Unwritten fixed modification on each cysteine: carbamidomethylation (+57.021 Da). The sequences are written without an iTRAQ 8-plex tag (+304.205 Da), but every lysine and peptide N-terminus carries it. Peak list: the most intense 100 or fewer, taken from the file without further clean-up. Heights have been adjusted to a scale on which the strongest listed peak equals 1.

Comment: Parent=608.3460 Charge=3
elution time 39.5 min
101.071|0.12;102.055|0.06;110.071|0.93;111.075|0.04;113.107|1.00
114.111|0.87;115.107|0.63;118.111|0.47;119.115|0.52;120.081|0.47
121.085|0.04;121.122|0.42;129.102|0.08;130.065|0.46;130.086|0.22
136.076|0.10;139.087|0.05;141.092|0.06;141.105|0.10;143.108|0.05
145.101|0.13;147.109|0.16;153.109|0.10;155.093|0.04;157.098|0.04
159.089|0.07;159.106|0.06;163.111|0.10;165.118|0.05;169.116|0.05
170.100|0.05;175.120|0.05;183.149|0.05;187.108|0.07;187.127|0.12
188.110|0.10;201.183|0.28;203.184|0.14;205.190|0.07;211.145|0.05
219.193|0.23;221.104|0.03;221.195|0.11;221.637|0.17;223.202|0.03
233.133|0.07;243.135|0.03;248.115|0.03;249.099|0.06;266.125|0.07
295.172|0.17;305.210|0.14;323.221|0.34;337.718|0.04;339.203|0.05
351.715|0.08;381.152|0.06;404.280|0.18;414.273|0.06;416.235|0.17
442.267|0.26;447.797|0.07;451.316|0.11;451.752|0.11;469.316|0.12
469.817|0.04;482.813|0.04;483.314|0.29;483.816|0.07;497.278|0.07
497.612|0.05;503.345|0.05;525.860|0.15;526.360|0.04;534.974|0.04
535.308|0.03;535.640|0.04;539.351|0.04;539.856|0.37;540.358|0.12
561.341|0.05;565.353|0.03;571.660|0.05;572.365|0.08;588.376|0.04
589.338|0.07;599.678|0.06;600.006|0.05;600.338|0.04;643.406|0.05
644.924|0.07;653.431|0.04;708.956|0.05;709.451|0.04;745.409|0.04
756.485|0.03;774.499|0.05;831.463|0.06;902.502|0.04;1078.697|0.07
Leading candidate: HFLEAIENNK (confidence 0.99)
Mods: only the fixed ones
Elemental formula: C68[13C]14H131N21[15N]2O23
Error: -2.0 ppm
Species: Capra hircus
Precursor neutral mass: 1822.016 Da
Residues the ladder does not order: I6-N8
Peaks accounted for:
102.06: E immonium
110.07: H immonium
111.08: H immonium M+1
113.11: tag reporter
114.11: tag reporter
115.11: tag reporter
118.11: tag reporter
119.12: tag reporter
121.12: tag reporter
221.64: b(1)++
295.17: b(2)++
305.21: tag ion
351.72: b(3)++
414.27: a(1)
416.24: b(4)++
442.27: b(1)
451.32: y(1)
451.75: b(5)++
561.34: a(2)
565.35: y(2)
589.34: b(2)
831.46: b(4)
902.50: b(5)

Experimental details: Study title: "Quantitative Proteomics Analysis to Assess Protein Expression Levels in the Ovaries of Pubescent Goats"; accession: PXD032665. Sample species: Capra hircus. The proteins underwent trypsin digestion. The spectra were recorded on Q Exactive HF.